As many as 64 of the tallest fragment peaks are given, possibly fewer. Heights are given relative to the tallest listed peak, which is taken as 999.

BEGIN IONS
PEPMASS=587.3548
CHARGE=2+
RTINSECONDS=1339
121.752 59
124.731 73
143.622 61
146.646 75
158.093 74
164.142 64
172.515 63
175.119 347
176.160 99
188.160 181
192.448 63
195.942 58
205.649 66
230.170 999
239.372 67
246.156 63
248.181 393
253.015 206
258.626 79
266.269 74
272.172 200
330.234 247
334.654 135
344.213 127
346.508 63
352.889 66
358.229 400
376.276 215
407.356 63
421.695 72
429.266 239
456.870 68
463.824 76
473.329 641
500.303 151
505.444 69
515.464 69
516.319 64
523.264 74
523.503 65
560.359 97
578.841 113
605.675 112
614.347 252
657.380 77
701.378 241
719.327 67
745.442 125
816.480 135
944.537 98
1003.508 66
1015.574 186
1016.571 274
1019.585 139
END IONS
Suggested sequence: (tmt)-QAANSPK(tmt)
ID confidence: near certain, 99%
Runners-up: none found
Mods: a TMT 6/10/11-plex tag on the N-terminus and a TMT 6/10/11-plex tag on K7
Molecular formula: C45[13C]8H90N12[15N]2O15
Monoisotopic mass: 1172.6919 Da
Error: +2.7 ppm
Matched intensity: 48%
Backbone bonds with an ion: 6 of 6
Protein's organism: Mus musculus
Neutral mass: 1172.695 Da
Residues whose order the peaks leave open: none
Ion assignments: [(230.17, "whole tag"), (473.33, "y2"), (358.23, "b1"), (614.35, "b4"), (330.23, "a1"), (701.38, "b5"), (429.27, "b2"), (376.28, "y1"), (500.30, "b3"), (816.48, "y6"), (745.44, "y5"), (578.84, "precursor-NH3++"), (560.36, "y3"), (657.38, "y4-NH3")]

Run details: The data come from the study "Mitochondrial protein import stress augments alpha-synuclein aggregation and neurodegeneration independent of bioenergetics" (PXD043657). The sample derives from Mus musculus. Sample conditions: material: spinal cord, Triton X-100 insoluble fraction; extract: 0.5% Triton X-100 insoluble fraction. Protein cleavage by trypsin. Mass spectrometer used: Orbitrap Fusion Lumos.